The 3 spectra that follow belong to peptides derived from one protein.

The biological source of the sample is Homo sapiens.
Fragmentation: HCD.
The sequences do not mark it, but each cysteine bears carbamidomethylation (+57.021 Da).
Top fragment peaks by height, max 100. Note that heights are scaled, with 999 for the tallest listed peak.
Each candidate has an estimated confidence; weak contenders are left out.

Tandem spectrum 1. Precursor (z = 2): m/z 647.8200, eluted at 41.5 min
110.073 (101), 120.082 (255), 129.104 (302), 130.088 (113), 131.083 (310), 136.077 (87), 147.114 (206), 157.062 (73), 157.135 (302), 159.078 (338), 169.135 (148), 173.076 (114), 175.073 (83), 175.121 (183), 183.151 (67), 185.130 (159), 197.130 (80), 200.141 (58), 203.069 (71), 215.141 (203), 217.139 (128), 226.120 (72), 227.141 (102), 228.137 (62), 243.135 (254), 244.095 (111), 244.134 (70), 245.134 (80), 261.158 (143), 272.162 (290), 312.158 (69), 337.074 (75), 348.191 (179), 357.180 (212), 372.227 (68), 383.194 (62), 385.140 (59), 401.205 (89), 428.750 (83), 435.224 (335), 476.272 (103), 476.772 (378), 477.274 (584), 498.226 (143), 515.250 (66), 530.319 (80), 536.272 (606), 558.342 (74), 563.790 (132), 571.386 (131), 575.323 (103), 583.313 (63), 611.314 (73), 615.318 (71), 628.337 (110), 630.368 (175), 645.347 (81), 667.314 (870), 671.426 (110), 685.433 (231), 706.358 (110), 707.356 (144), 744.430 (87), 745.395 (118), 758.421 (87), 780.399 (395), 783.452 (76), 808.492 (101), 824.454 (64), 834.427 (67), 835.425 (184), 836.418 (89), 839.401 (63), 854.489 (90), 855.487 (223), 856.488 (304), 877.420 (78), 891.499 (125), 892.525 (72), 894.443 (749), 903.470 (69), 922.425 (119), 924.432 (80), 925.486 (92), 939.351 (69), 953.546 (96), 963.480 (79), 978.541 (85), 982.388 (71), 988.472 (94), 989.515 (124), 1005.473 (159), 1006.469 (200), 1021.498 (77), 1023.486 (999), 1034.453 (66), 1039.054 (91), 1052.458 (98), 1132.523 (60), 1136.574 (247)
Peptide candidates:
- SAIENLMTSSNK, 0.90
Fragment matches: y1-H2O at 129.104 | y1-NH3 at 130.088 | a2 at 131.083 | y1 at 147.114 | int(SS-H2O) at 157.062 | int(AI-CO) at 157.135 | b2 at 159.078 | int(SS) at 175.073 | int(AI) at 185.130 | int(NL-CO) at 200.141 | int(IE-CO) at 215.141 | int(LM-CO) at 217.139 | int(NL) at 228.137 | int(IE) at 243.135 | int(EN) at 244.095 | y2-NH3 at 244.134 | int(LM) at 245.134 | y2 at 261.158 | b3 at 272.162 | y3 at 348.191 | int(IEN) at 357.180 | b4-H2O at 383.194 | b4 at 401.205 | y4 at 435.224 | b5-NH3 at 498.226 | b5 at 515.250 | y5 at 536.272 | b6-NH3 at 611.314 | b6 at 628.337 | y6 at 667.314 | y7 at 780.399 | y8-NH3 at 877.420 | y8 at 894.443 | y9-H2O at 1005.473 | y9-NH3 at 1006.469 | y9 at 1023.486 | y10 at 1136.574

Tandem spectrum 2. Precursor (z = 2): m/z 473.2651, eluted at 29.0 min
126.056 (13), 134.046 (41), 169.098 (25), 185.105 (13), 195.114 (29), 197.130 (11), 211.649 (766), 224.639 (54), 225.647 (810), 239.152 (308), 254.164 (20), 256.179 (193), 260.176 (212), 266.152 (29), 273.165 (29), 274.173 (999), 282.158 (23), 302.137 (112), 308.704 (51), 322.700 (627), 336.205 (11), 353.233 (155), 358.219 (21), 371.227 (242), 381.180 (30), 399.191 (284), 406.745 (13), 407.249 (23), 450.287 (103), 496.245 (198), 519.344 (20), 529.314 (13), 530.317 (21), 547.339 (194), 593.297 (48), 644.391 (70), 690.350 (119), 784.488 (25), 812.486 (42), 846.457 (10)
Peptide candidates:
- VRPPPPPAD, 0.99
Fragment matches: y1 at 134.046 | int(PA) at 169.098 | int(PP) at 195.114 | b4++ at 225.647 | b2-NH3 at 239.152 | int(RP) at 254.164 | b2 at 256.179 | int(PPA) at 266.152 | b5++ at 274.173 | y3 at 302.137 | b6++ at 322.700 | b3-NH3 at 336.205 | b3 at 353.233 | b7++ at 371.227 | y4-H2O at 381.180 | y4 at 399.191 | b8++ at 406.745 | b4 at 450.287 | y5 at 496.245 | a5 at 519.344 | b5-NH3 at 530.317 | b5 at 547.339 | y6 at 593.297 | b6 at 644.391 | y7 at 690.350 | a8 at 784.488 | b8 at 812.486 | y8 at 846.457

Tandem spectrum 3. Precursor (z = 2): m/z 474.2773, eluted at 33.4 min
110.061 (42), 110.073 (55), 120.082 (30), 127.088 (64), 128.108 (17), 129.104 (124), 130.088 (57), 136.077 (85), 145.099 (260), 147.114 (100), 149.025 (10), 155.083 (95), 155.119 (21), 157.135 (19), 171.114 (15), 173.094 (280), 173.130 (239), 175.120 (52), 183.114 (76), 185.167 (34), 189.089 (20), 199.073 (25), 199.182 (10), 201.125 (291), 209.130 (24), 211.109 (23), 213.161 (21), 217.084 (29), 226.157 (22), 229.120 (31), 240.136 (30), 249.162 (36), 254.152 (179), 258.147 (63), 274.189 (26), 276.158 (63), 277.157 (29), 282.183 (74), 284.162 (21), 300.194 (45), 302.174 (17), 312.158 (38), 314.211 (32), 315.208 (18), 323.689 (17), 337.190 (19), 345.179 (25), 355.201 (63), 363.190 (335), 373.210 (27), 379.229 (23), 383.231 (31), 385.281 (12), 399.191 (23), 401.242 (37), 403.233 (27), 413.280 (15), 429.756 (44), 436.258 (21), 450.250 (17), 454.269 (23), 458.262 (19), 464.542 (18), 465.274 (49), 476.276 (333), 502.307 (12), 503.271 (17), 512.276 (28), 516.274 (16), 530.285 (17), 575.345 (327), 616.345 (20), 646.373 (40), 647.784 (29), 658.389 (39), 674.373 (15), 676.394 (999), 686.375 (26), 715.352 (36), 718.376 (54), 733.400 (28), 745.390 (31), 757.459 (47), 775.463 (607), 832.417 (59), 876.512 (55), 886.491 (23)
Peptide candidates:
- ATVTVISEK, 0.99
Fragment matches: y1-H2O at 129.104 | y1-NH3 at 130.088 | a2 at 145.099 | y1 at 147.114 | b2-H2O at 155.083 | b2 at 173.094 | int(TV-CO) at 173.130 | int(TV-H2O) at 183.114 | int(VI-CO) at 185.167 | int(SE-CO) at 189.089 | int(SE-H2O) at 199.073 | int(TV) at 201.125 | int(VI) at 213.161 | int(SE) at 217.084 | b3-H2O at 254.152 | y2-H2O at 258.147 | y2 at 276.158 | int(VTV-H2O) at 282.183 | int(TVT-H2O) at 284.162 | int(VTV) at 300.194 | int(TVT) at 302.174 | int(TVI) at 314.211 | y3-H2O at 345.179 | b4-H2O at 355.201 | y3 at 363.190 | b4 at 373.210 | y7-H2O++ at 379.229 | int(TVTV) at 401.242 | int(VTVI) at 413.280 | y8-H2O++ at 429.756 | b5-H2O at 454.269 | y4-H2O at 458.262 | precursor-H2O++ at 465.274 | y4 at 476.276 | y5 at 575.345 | y6-H2O at 658.389 | y6 at 676.394 | y7-H2O at 757.459 | y7 at 775.463 | y8 at 876.512

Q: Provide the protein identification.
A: Amyloid beta precursor protein binding family B member 2 (APBB2, Q92870).

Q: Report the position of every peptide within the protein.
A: SAIENLMTSSNK (611-622), ATVTVISEK (635-643), VRPPPPPAD (719-727).

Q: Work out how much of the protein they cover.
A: In residues: 30 of 758, or 4%.